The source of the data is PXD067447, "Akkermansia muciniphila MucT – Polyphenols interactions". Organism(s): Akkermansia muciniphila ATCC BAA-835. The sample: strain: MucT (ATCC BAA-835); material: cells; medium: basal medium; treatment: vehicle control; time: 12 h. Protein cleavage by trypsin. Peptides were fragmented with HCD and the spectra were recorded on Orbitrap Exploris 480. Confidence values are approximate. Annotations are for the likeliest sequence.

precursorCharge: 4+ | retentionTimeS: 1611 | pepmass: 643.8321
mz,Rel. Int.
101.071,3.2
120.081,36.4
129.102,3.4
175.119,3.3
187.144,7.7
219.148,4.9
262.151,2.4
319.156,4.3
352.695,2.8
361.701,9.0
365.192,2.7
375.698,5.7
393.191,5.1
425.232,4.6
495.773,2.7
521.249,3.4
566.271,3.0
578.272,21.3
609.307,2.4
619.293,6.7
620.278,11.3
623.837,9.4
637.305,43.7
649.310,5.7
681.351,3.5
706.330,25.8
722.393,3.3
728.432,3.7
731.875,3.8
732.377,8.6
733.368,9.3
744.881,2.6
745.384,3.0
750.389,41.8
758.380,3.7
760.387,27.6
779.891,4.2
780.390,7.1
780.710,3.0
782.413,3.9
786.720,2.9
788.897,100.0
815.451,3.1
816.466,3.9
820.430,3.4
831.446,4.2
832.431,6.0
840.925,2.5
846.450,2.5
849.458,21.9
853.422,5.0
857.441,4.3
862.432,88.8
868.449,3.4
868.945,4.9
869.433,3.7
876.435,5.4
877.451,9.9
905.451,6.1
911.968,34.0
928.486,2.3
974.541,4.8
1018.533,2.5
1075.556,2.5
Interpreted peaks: 788.897 = y16++, 862.432 = y17++, 637.305 = b6, 750.389 = b7, 120.081 = immonium F, 911.968 = y18++, 760.387 = y15++, 706.330 = y7, 849.458 = b8, 578.272 = y5, 620.278 = b6-NH3, 877.451 = b17++, 623.837 = y12++, 733.368 = b7-NH3, 732.377 = b7-H2O, 780.390 = y16-NH3++, 619.293 = b6-H2O, 832.431 = b8-NH3, 649.310 = y6, 375.698 = b7++, 876.435 = y9, 393.191 = y3, 853.422 = y17-H2O++, 868.945 = b17-NH3++, 425.232 = b8++, 319.156 = b6++, 779.891 = y16-H2O++, 831.446 = b8-H2O, 731.875 = y14++, 681.351 = y13++, 868.449 = b17-H2O++, 521.249 = y4, 722.393 = a7, 175.119 = y1, 101.071 = a1, 566.271 = b5, 365.192 = b3, 609.307 = a6, 262.151 = y2
Candidates, best first:
* QVHSNAIVFGGTDRTLGIGAGQMSR	0.99
Modified residues: none; Molecular formula: C108H178N36O35S; Theoretical neutral mass: 2571.2976 Da; Precursor error: +0.7 ppm; Bond coverage: 19 of 24; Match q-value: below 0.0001; Protein: Bifunctional purine biosynthesis protein PurH (purH, B2URE6); Measured neutral mass: 2571.299 Da